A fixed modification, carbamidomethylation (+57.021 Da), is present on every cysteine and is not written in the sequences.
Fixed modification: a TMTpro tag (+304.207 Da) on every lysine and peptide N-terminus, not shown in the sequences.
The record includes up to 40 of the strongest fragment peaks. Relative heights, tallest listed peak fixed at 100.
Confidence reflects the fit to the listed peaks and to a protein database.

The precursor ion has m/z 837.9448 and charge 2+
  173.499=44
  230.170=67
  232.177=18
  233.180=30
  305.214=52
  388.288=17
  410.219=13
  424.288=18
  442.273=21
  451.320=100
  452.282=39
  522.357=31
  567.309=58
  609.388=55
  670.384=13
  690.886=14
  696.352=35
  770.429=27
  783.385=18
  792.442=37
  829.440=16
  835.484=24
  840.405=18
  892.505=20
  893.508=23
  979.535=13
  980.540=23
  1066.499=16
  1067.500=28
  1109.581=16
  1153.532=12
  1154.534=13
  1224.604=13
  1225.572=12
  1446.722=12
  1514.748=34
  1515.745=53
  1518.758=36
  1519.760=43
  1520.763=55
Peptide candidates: {"FDESGPESAK": "confident, 99%"}
PTMs: only the fixed ones
Elemental formula: C61[13C]14H117N13[15N]4O25
Matched intensity: 44%
Bonds covered: 8 of 9
Protein: Myotubularin related protein 10 (Mtmr10, G3V810)
Protein's organism: Rattus norvegicus
Order taken from the database: P6-E7
Annotated peaks:
m/z 451.320: y1
m/z 567.309: b2
m/z 609.388: y3
m/z 305.214: intact tag
m/z 452.282: b1
m/z 696.352: b3
m/z 522.357: y2
m/z 835.484: y5
m/z 892.505: y6
m/z 424.288: a1
m/z 783.385: b4
m/z 840.405: b5
m/z 1066.499: b7
m/z 1154.534: b8 isotope
m/z 979.535: y7
m/z 1153.532: b8

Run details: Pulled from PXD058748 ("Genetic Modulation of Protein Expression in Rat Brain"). Sampled organism(s): Rattus norvegicus. Recorded for this sample: material: whole brain. The proteins were cleaved with trypsin. Mass spectrometer: Orbitrap Fusion. Fragmentation method: HCD.